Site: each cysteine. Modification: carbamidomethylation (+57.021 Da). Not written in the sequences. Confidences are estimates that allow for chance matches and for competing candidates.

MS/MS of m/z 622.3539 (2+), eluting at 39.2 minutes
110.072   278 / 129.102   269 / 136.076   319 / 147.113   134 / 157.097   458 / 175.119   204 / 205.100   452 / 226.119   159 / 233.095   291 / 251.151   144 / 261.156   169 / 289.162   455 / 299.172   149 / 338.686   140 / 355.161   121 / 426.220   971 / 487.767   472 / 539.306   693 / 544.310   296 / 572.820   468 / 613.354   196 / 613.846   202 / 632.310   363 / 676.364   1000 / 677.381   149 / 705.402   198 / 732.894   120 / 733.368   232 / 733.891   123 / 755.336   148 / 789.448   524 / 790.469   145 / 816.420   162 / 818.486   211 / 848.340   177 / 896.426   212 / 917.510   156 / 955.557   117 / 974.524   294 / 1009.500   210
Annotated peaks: 110.072 [immonium H] | 129.102 [a2] | 157.097 [b2] | 175.119 [y1] | 251.151 [internal LH] | 289.162 [y3] | 299.172 [internal LGQ] | 338.686 [y6^2] | 426.220 [y4] | 487.767 [y9^2] | 539.306 [y5] | 544.310 [y10^2] | 572.820 [y11^2] | 613.354 [parent-H2O^2] | 613.846 [parent-NH3^2] | 676.364 [y6] | 705.402 [b7] | 789.448 [y7] | 818.486 [b8] | 917.510 [y8] | 955.557 [b9] | 974.524 [y9]
Possible sequences:
1. VGLGQLHLHGGR, 99%
Mods: none; Elemental formula: C54H90N20O14; Monoisotopic mass: 1242.6945 Da; Precursor error: -1.0 ppm; Share of listed intensity explained: 68%; Protein match: Protein sel-1 homolog 1 (SEL1L, Q9UBV2); Order not fixed by the main ion series: none

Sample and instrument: The sample originates from Homo sapiens. Fragmentation used: HCD.